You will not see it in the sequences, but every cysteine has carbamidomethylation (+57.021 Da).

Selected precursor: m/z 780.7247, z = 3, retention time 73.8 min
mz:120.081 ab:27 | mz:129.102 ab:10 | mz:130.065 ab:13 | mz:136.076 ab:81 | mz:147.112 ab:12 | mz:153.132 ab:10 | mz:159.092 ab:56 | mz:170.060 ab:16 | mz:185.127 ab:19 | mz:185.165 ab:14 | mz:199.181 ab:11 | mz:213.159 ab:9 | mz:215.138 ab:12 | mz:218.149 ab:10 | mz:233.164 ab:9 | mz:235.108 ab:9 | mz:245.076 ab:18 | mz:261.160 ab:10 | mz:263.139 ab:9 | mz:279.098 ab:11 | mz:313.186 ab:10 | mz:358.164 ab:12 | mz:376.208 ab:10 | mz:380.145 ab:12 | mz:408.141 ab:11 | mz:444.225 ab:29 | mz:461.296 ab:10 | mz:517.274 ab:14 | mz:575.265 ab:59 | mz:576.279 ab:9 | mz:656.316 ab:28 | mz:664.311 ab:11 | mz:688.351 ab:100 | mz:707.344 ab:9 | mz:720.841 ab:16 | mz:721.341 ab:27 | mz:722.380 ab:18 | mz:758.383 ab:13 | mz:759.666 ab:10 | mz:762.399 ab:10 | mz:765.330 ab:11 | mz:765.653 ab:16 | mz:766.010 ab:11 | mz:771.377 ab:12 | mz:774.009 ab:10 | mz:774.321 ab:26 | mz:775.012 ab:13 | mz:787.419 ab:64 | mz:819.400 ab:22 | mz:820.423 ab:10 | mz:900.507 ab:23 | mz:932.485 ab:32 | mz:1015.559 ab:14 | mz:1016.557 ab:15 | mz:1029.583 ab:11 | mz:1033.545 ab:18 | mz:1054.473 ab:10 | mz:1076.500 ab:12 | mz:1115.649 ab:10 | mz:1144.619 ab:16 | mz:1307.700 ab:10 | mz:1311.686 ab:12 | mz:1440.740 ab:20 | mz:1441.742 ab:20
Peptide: IPIHNEDITYDELVLMMQR[Label:13C(6)15N(4)]
Certainty: near certain
Chemical formula: C96[13C]6H164N22[15N]4O32S2
Backbone bonds with an ion: 12 of 18
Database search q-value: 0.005
Taxon: Homo sapiens
Fragment annotation: 688.35 y5+; 136.08 immonium Y; 787.42 y6+; 575.27 y4+; 932.49 b8+; 444.23 y3+; 656.32 b11++; 721.34 b12++ isotope; 900.51 y7+; 819.40 b7+; 185.13 y1+; 245.08 internal ED; 1033.55 b9+; 720.84 b12++; 517.27 b9++; 185.17 internal LV-CO; 380.15 internal TYD; 215.14 internal IT; 358.16 internal EDI; 408.14 internal YDE; 279.10 internal YD; 313.19 y2+; 461.30 b4+; 213.16 internal LV

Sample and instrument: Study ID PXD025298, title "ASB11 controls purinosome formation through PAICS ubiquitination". Organism of origin: Homo sapiens. The proteins had been digested by trypsin. Ion dissociation was performed by HCD.